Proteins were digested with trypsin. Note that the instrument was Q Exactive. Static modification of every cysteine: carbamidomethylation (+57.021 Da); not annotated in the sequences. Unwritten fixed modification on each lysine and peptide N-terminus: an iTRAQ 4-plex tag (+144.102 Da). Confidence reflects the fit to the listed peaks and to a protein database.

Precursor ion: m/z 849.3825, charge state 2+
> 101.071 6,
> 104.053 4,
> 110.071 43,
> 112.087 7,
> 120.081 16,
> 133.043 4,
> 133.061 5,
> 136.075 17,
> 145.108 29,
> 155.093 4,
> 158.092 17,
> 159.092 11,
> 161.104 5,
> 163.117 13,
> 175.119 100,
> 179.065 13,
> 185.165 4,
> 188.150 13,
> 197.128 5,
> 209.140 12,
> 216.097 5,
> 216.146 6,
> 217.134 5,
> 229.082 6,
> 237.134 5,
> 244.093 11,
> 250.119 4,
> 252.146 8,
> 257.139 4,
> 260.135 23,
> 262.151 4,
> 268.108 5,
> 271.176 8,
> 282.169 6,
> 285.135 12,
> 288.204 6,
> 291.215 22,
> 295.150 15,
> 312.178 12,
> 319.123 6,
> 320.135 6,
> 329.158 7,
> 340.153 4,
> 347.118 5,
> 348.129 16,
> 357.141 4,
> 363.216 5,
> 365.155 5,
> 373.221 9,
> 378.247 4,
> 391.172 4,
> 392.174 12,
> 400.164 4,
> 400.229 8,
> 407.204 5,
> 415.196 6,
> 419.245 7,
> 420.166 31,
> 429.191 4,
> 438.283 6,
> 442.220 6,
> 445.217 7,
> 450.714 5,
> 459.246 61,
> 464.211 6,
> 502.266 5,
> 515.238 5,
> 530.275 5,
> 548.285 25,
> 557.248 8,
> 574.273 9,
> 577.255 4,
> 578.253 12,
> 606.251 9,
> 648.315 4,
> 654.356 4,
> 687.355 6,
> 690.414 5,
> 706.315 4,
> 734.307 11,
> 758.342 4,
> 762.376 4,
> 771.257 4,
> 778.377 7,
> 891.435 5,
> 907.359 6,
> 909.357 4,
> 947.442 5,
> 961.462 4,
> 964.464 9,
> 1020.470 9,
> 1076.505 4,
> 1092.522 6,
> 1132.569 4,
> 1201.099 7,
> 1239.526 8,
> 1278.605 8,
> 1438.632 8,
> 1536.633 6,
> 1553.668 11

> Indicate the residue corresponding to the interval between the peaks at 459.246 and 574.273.
A difference of 115.027 is observed; it matches aspartate (D), residue mass 115.027.

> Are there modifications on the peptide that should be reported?
Yes, this peptide carries deamidation on N1.

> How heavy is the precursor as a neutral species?
Using (m/z − 1.00728) × 2, the mass is 1696.750 Da.

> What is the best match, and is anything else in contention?
N[Deamidated]CWQNYLDFHR
Confidence: 99%

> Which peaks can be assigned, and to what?
imm(Q) = 101.071, imm(H) = 110.071, imm(R-17) = 112.087, imm(F) = 120.081, imm(C(cam)) = 133.043, imm(Y) = 136.075, tag ion = 145.108, y1-17 = 158.092, imm(W) = 159.092, y1 = 175.119, internal FH-28 = 257.139, b1 = 260.135, internal FH = 285.135, y2-17 = 295.150, y2 = 312.178, internal CW-28 = 319.123, internal CW = 347.118, a2 = 392.174, internal DFH = 400.164, b2 = 420.166, internal WQN = 429.191, y3-17 = 442.220, y3 = 459.246, y4-17 = 557.248, y4 = 574.273, a3 = 578.253, b3 = 606.251, y5 = 687.355, a4 = 706.315, b4 = 734.307, y7-17 = 947.442, y7 = 964.464, y8 = 1092.522, b8 = 1239.526, y9 = 1278.605, y10 = 1438.632

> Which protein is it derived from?
Cytochrome c oxidase subunit 6B1 (Cox6b1, P56391), residues 29 to 39.